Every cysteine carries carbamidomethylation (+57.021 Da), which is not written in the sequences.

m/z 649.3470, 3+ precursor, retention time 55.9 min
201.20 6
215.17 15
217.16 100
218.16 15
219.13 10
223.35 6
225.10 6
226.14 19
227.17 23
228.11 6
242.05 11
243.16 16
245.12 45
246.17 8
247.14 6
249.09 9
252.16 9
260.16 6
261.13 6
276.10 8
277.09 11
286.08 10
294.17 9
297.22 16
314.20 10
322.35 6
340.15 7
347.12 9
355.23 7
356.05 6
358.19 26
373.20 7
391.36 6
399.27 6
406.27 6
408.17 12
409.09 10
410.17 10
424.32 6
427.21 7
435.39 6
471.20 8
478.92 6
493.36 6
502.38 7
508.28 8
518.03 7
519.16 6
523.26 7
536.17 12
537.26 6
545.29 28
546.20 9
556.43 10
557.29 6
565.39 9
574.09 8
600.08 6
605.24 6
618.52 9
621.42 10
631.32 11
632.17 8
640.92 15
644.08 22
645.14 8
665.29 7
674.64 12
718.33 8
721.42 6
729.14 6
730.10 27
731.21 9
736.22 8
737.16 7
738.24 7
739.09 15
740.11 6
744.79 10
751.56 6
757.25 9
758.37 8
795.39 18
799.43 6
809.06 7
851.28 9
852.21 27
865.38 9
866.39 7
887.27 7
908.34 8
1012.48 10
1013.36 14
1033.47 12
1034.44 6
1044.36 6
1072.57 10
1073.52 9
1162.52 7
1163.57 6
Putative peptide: MILIQNAEFELVHNFK [99%]
Mass error: +3.1 ppm
Cleavages seen: 9 of 15
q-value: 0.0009
Source protein: Putative antitoxin YutD (yutD, O32127)
Protein's organism: Bacillus subtilis
Precursor neutral mass: 1945.019 Da
Assignments: y2 (294.17); y3 (408.17); y4 (545.29); y8 (1033.47); y9 (1162.52); y11++ (674.64); y13++ (795.39); y14++ (851.28); b2 (245.12); b3 (358.19); b4 (471.20); y2-H2O (276.10); y2-NH3 (277.09); b3-H2O (340.15); a2 (217.16); y4 M+1 (546.20); y8 M+1 (1034.44); y9 M+1 (1163.57)

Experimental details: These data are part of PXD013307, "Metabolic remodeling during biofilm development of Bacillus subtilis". Species: Bacillus subtilis subsp. subtilis NCIB 3610 = ATCC 6051 = DSM 10. Conditions of this sample: strain: NCIB 3610; material: pellicle biofilm cells; time: 32 h. Proteins were digested with trypsin. Fragmentation: HCD. Fragment m/z values are accurate only to about 0.5.